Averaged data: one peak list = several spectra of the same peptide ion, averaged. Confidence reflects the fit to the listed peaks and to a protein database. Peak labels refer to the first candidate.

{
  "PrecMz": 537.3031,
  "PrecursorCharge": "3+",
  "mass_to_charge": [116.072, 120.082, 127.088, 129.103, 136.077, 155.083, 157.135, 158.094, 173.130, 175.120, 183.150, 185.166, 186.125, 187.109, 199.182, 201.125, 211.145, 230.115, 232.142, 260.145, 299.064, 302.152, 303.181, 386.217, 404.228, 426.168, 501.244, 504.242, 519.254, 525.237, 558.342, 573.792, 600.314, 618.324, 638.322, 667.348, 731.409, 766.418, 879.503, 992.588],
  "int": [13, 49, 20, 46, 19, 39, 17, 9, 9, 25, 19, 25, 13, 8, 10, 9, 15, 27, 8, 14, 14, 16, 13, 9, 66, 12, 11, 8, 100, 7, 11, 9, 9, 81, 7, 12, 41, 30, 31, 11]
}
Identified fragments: 175.120 (y1) | 232.142 (y2) | 303.181 (y3) | 404.228 (y4) | 519.254 (y5) | 618.324 (y6) | 731.409 (y7) | 667.348 (b5) | 766.418 (b6) | 879.503 (b7) | 992.588 (b8) | 158.094 (y1-NH3) | 386.217 (y4-H2O) | 501.244 (y5-H2O) | 600.314 (y6-H2O) | 186.125 (b3-H2O(2+)) | 230.115 (internal-TAG) | 426.168 (internal-FYD) | 525.237 (internal-FYDV) | 120.082 (imm. F) | 136.077 (imm. Y)
First choice: LKFYDVLLVDTAGR (confidence 99%)
Mods: none; Elemental formula: C75H120N18O21; Theoretical neutral mass: 1608.8875 Da; Intensity explained: 65%; Bond coverage: 9 of 13; Source protein: Signal recognition particle protein (ffh, P0AGD7); Position in protein: 181-194; Taxon: Escherichia coli

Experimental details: Derived from Escherichia coli. The method of fragmentation was HCD.